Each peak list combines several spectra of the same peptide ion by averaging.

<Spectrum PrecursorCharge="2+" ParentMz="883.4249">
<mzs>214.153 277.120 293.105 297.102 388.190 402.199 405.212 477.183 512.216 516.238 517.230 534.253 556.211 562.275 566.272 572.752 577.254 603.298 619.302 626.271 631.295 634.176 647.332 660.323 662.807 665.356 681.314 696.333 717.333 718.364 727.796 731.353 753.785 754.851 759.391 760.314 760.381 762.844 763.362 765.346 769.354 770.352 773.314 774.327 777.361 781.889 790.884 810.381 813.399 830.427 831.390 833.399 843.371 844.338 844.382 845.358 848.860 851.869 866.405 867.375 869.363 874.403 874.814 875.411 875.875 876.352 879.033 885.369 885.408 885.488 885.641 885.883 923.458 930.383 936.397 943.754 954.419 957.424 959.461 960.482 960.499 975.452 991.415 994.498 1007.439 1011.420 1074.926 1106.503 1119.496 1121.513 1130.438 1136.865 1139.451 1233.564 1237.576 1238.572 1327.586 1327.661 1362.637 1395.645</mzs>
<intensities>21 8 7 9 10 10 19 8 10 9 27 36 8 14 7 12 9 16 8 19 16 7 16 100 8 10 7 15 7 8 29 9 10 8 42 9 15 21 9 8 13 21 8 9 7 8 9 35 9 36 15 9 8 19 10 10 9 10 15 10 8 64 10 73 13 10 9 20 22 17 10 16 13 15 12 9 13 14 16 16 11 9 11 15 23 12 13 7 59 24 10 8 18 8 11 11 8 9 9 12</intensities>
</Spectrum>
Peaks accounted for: 603.298 [y5] | 660.323 [y6 +G] | 759.391 [y7 +V] | 830.427 [y8 +A] | 959.461 [y9 +E] | 1119.496 [y10 +C[+57.0215]] | 681.314 [y12(2+) +EL] | 762.844 [y13(2+) +Y] | 405.212 [b3 +QLY] | 534.253 [b4 +E] | 647.332 [b5 +L] | 936.397 [b7 +C[+57.0215]E] | 1007.439 [b8 +A] | 1106.503 [b9 +V] | 813.399 [y8-NH3] | 810.381 [y14-H2O(2+)] | 516.238 [b4-H2O] | 214.153 [a2] | 874.403 [p-H2O(2+)]
Match: QLYELC[+57.0215]EAVGTEPTR
Probability correct: 0.99
Modifications: carbamidomethylation on C6

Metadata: Organism(s): Zea mays. Fragmentation mode: CID.